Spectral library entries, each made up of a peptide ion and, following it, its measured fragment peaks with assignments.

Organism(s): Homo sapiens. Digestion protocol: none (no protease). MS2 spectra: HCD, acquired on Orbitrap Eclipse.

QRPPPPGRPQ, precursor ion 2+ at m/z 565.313
- 845.461 -- 100 (y(8))
- 268.140 -- 69 (b(2)-NH3)
- 285.165 -- 45 (b(2))
- 556.802 -- 27 (precursor-NH3++)
- 651.356 -- 20 (y(6))
- 129.101 -- 20
- 181.549 -- 18
- 556.308 -- 18 (precursor-H2O++)
- 244.128 -- 17 (y(2))
- 748.409 -- 16 (y(7))
- 851.489 -- 14
- 501.288 -- 12 (y(9)++)
- 173.128 -- 12
- 408.237 -- 10 (int(PPGR))
- 209.093 -- 10
- 706.361 -- 10
- 548.284 -- 10
- 246.068 -- 10
- 723.401 -- 10
- 680.847 -- 9
- 226.122 -- 9
- 869.469 -- 9 (b(8)-NH3)
- 126.053 -- 8
- 423.236 -- 7 (y(8)++)
- 267.160 -- 7 (b(2)-H2O)
- 443.759 -- 7 (b(8)++)
- 147.075 -- 6 (y(1))
- 181.583 -- 6
- 120.081 -- 6
- 127.087 -- 5
Chance of being right: 0.99

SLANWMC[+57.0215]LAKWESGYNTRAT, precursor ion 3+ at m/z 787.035
- 173.128 -- 100 (a(2))
- 869.407 -- 63 (y(8))
- 1184.526 -- 51 (y(10))
- 1079.982 -- 44 (y(18)++)
- 201.122 -- 43 (b(2))
- 998.449 -- 35 (y(9))
- 159.091 -- 31 (imm. W)
- 894.411 -- 30 (y(15)++)
- 782.375 -- 27 (y(7))
- 1044.464 -- 22 (y(17)++)
- 987.449 -- 21 (y(16)++)
- 829.394 -- 21 (y(14)++ M+1)
- 129.101 -- 20
- 1312.613 -- 18 (y(11))
- 1383.656 -- 17 (y(12))
- 828.893 -- 15 (y(14)++)
- 562.292 -- 15 (y(5))
- 272.161 -- 13 (b(3))
- 656.816 -- 12 (y(11)++)
- 725.358 -- 10 (y(6))
- 372.169 -- 10
- 345.158 -- 10 (int(C[+57.0215]LA))
- 555.258 -- 9 (b(5)-NH3)
- 273.134 -- 8 (y(5)-NH3++)
- 1071.983 -- 8
- 292.079 -- 8 (int(MC[+57.0215]))
- 572.282 -- 8 (b(5))
- 781.358 -- 7 (precursor-NH3+++)
- 448.248 -- 7 (y(4))
- 181.573 -- 7
- 301.130 -- 7 (int(NW))
- 1496.748 -- 6 (y(13))
- 200.138 -- 6 (int(AK))
- 386.208 -- 6
- 246.126 -- 6 (int(C[+57.0215]L-CO))
- 405.162 -- 6 (int(MC[+57.0215]L))
- 1656.769 -- 6 (y(14))
- 1045.960 -- 6
- 527.264 -- 6
- 748.873 -- 5 (y(13)++)
- 130.064 -- 5
- 1036.458 -- 5
- 274.123 -- 5 (int(C[+57.0215]L))
- 136.075 -- 5 (imm. Y)
- 1030.454 -- 5 (b(9)-NH3)
- 1071.465 -- 5 (y(18)-NH3++)
- 186.087 -- 5 (int(AN))
- 478.164 -- 5
- 692.842 -- 5
- 980.439 -- 4 (y(9)-H2O)
- 692.333 -- 4 (y(12)++)
- 686.293 -- 4 (b(6)-NH3)
- 976.435 -- 4 (b(8))
- 410.184 -- 4
- 830.372 -- 4
- 341.185 -- 4
- 1657.750 -- 4
- 347.199 -- 4 (y(3))
- 790.363 -- 4
- 476.203 -- 4
- 1166.523 -- 4 (y(10)-H2O)
- 314.152 -- 4
- 852.387 -- 4 (y(8)-NH3)
- 1497.724 -- 4
Chance of being right: 0.99

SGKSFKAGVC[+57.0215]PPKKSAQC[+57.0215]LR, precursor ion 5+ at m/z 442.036
- 129.100 -- 100
- 592.829 -- 66 (y(10)++)
- 448.230 -- 29 (y(3))
- 544.303 -- 27 (y(9)++)
- 672.845 -- 23 (b(13)++)
- 734.353 -- 23 (y(6))
- 133.041 -- 22 (imm. C(cam))
- 862.450 -- 19 (y(7))
- 524.606 -- 17 (y(14)+++)
- 188.068 -- 17
- 507.254 -- 14 (b(5))
- 530.788 -- 14
- 525.280 -- 13
- 500.927 -- 13 (y(13)+++)
- 1087.592 -- 13 (y(9))
- 448.898 -- 12 (y(11)+++)
- 181.568 -- 12
- 175.117 -- 11 (y(1))
- 750.887 -- 11 (y(13)++)
- 360.182 -- 10 (b(4))
- 288.202 -- 10 (y(2))
- 205.095 -- 10
- 438.634 -- 10 (precursor-NH3^5)
- 418.234 -- 10
- 584.320 -- 10 (y(10)-NH3++)
- 664.838 -- 9
- 431.735 -- 9 (b(9)++)
- 576.291 -- 9 (y(4))
- 226.154 -- 9 (int(PK))
- 863.469 -- 9
- 438.836 -- 8 (precursor-NH3^5 M+1)
- 186.121 -- 8 (int(GK))
- 323.203 -- 8
- 548.321 -- 8
- 439.028 -- 8
- 647.317 -- 8 (y(5))
- 786.408 -- 8 (y(14)++)
- 501.599 -- 8
- 559.256 -- 8 (y(4)-NH3)
- 491.290 -- 8
- 516.273 -- 7
- 645.342 -- 7 (y(17)+++)
- 484.259 -- 6
- 435.436 -- 6
- 664.329 -- 6 (y(11)-NH3++)
- 845.422 -- 6 (y(7)-NH3)
- 508.269 -- 6
- 990.545 -- 6 (y(8))
- 545.300 -- 6
- 592.640 -- 6
- 516.767 -- 6
- 420.220 -- 6 (int(GKSF))
- 512.269 -- 6
- 417.742 -- 6
- 439.232 -- 6
- 490.247 -- 6
- 438.434 -- 6 (precursor-H2O^5)
- 207.110 -- 6
- 531.033 -- 6
- 646.001 -- 6
- 388.158 -- 6
- 181.532 -- 5
- 342.179 -- 5 (b(4)-H2O)
- 567.305 -- 5 (y(15)+++)
Chance of being right: 0.99